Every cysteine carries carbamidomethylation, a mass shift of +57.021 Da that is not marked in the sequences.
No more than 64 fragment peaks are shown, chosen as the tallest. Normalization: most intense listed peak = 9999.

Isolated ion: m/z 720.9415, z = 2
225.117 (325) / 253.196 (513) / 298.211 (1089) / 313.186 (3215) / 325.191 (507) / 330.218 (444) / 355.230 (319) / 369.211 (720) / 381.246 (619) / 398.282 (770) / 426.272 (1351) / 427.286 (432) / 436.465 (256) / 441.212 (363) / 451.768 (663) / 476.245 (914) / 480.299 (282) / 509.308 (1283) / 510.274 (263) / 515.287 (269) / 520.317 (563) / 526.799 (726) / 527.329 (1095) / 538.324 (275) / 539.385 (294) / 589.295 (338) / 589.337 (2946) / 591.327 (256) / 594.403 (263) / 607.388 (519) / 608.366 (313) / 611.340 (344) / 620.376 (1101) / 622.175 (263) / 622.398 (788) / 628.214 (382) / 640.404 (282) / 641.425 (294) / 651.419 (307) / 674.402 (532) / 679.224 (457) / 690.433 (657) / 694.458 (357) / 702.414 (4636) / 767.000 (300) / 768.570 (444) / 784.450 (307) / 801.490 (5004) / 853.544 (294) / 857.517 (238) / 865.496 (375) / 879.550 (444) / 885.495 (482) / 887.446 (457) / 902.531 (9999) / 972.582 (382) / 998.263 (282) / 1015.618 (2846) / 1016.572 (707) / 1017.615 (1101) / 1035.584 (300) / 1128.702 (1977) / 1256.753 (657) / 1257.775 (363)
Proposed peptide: ALQLLTVILDSVR (confidence 0.99)
Formula: C65H117N17O19 | Calculated monoisotopic mass: 1439.8712 Da | Precursor error: -1.9 ppm | Backbone bonds with an ion: 8 of 12
Identified fragments: 313.186 is b3, 426.272 is b4, 451.768 is y8++, 476.245 is y4, 589.337 is y5, 620.376 is y11-NH3++, 622.398 is b6-H2O, 640.404 is b6, 702.414 is y6, 784.450 is y7-NH3, 801.490 is y7, 885.495 is y8-NH3, 902.531 is y8, 1015.618 is y9, 1128.702 is y10, 1256.753 is y11

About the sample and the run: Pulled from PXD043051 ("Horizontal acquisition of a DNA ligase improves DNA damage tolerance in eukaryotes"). The sample analysed here came from Adineta vaga. Sample details: material: whole animal soluble protein extract. The digest was prepared with trypsin. Instrument | timsTOF Pro.